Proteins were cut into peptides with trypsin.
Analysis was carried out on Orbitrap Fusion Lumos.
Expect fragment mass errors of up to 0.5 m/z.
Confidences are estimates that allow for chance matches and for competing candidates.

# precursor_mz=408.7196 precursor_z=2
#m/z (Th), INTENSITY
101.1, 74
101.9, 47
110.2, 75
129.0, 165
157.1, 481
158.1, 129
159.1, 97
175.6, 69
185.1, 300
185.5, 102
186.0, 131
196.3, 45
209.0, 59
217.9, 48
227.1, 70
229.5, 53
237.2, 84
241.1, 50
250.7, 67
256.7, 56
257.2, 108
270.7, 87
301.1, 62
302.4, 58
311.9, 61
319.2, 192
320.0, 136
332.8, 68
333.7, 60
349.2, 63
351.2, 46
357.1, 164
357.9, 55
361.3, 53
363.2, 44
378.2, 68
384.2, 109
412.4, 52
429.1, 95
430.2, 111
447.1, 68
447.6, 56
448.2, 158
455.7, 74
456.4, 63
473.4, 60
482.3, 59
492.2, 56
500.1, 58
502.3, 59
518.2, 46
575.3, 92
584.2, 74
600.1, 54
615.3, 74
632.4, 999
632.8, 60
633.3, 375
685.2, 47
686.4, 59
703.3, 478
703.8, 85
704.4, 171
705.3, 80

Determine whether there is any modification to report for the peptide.
No, there is none to report.

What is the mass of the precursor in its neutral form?
By the relation M = (m/z − 1.00728) × 2, M is 815.425 Da.

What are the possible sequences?
LAGGAQSGR
Confidence: 99%
Alternative assignments: none found

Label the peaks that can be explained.
m/z 157.1: a2
m/z 185.1: b2
m/z 319.2: y3
m/z 430.2: y4-17
m/z 518.2: y5
m/z 575.3: y6
m/z 615.3: y7-17
m/z 632.4: y7
m/z 686.4: y8-17
m/z 703.3: y8